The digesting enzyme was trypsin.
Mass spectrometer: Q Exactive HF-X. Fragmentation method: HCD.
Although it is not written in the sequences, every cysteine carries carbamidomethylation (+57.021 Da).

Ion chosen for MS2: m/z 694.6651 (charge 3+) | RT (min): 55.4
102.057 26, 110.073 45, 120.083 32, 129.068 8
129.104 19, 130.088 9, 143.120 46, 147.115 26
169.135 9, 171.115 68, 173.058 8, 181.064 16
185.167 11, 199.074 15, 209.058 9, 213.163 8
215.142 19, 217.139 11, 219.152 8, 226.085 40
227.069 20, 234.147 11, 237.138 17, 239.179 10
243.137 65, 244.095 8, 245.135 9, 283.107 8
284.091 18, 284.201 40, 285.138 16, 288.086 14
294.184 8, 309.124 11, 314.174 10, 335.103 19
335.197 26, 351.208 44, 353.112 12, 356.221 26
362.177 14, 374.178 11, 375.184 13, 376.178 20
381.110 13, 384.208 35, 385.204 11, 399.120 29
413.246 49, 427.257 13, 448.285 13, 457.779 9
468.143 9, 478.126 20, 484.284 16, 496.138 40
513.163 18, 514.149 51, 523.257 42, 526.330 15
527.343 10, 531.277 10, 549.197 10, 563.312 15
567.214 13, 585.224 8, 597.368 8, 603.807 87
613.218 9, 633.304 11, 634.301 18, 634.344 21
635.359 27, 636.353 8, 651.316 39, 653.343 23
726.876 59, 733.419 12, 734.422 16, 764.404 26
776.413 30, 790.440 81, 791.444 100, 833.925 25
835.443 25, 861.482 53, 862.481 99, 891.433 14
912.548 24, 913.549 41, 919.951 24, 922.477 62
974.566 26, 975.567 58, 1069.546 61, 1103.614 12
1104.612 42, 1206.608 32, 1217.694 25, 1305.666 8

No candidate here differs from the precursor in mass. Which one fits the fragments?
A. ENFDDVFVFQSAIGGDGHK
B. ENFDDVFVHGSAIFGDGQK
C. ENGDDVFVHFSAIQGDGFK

It is C, ENGDDVFVHFSAIQGDGFK. b and y ions matched in the spectrum: 3 for A, 7 for B and 19 for C.

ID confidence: 0.99
Fragment annotation: 102.06 = a1, 110.07 = imm(H), 120.08 = imm(F), 129.10 = y1-H2O, 130.09 = y1-NH3, 147.12 = y1, 226.09 = b2-H2O, 227.07 = b2-NH3, 244.10 = b2, 283.11 = b3-H2O, 284.09 = b3-NH3, 288.09 = int. GDD, 294.18 = y2, 351.21 = y3, 362.18 = int. DVF, 384.21 = int. FVH, 399.12 = b4-NH3, 513.16 = b5-H2O, 514.15 = b5-NH3, 523.26 = y5, 531.28 = int. FVHF, 603.81 = y11²⁺, 613.22 = b6-NH3, 633.30 = y6-H2O, 651.32 = y6, 653.34 = y12²⁺, 726.88 = y13²⁺, 764.40 = y7, 776.41 = y14²⁺, 833.93 = y15²⁺, 835.44 = y8, 891.43 = y16²⁺, 919.95 = y17²⁺, 922.48 = y9, 1069.55 = y10, 1206.61 = y11, 1305.67 = y12
Probable second peptide in the scan: AVLELAGVADITSK/2 at m/z 693.91, with 171.12 = b2, 234.15 = y2, 284.20 = b3, 335.20 = y3, 413.25 = b4, 448.29 = y4, 526.33 = b5, 563.31 = y5, 597.37 = b6, 733.42 = y7, 790.44 = y8, 861.48 = y9, 974.57 = y10, 1103.61 = y11